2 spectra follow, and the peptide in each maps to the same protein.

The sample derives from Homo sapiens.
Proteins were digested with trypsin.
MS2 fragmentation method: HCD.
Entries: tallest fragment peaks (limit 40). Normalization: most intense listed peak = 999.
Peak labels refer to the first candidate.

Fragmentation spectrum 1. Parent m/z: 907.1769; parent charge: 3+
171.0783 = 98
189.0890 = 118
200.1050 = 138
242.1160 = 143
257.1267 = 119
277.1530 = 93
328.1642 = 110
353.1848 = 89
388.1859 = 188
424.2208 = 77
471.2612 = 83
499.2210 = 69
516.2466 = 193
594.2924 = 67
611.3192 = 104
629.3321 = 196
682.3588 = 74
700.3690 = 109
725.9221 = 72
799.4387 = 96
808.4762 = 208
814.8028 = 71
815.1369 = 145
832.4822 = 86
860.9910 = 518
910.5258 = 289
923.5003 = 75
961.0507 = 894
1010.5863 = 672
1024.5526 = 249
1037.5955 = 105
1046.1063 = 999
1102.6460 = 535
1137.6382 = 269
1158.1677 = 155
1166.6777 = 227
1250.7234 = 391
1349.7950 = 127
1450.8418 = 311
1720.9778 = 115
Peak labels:
808.4762 → y6+
923.5003 → y7+
1024.5526 → y8+
1137.6382 → y9+
1250.7234 → y10+
1349.7950 → y11+
1450.8418 → y12+
725.9221 → y12++
832.4822 → y14++
1720.9778 → y15+
860.9910 → y15++
910.5258 → y16++
961.0507 → y17++
1010.5863 → y18++
1046.1063 → y19++
1102.6460 → y20++
1166.6777 → y21++
189.0890 → b2+
388.1859 → b4+
516.2466 → b5+
629.3321 → b6+
700.3690 → b7+
799.4387 → b8+
1037.5955 → y19-NH3++
1158.1677 → y21-NH3++
171.0783 → b2-H2O+
242.1160 → b3-H2O+
499.2210 → b5-NH3+
611.3192 → b6-H2O+
682.3588 → b7-H2O+
200.1050 → int AQ
257.1267 → int QQ
328.1642 → int AQQ
First choice: STAQQLAVTVGNVTVIITDFKEKTR - 99%

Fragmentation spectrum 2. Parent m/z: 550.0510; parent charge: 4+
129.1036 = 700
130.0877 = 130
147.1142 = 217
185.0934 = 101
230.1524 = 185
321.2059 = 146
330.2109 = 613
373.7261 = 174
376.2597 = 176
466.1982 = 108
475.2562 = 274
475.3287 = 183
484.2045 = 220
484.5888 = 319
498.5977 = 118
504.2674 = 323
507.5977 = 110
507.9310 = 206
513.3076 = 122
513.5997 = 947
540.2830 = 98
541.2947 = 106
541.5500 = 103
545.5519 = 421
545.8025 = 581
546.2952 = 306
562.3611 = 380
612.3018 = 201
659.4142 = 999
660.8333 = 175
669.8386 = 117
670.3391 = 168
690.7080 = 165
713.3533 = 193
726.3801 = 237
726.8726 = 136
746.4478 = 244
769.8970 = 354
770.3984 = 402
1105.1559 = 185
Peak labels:
147.1142 → y1+
376.2597 → y3+
475.3287 → y4+
562.3611 → y5+
659.4142 → y6+
330.2109 → y6++
746.4478 → y7+
373.7261 → y7++
484.2045 → b4+
612.3018 → b5+
669.8386 → b11++
726.3801 → b12++
484.5888 → b12+++
769.8970 → b13++
513.5997 → b13+++
129.1036 → y1-H2O+
130.0877 → y1-NH3+
321.2059 → y6-H2O++
466.1982 → b4-H2O+
660.8333 → b11-H2O++
545.5519 → p-H2O++++
545.8025 → p-NH3++++
185.0934 → int SP
230.1524 → int TK
513.3076 → int PSVTK
670.3391 → b11++ M+1
770.3984 → b13++ M+1
First choice: [Gln->pyro-Glu]-QDKEKPEKDKEISPSVTKK - 99%

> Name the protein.
RING1 and YY1-binding protein (RYBP, Q8N488).

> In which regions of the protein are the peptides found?
QDKEKPEKDKEISPSVTKK (87-105), STAQQLAVTVGNVTVIITDFKEKTR (154-178).

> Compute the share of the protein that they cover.
44 of 228 residues (19%).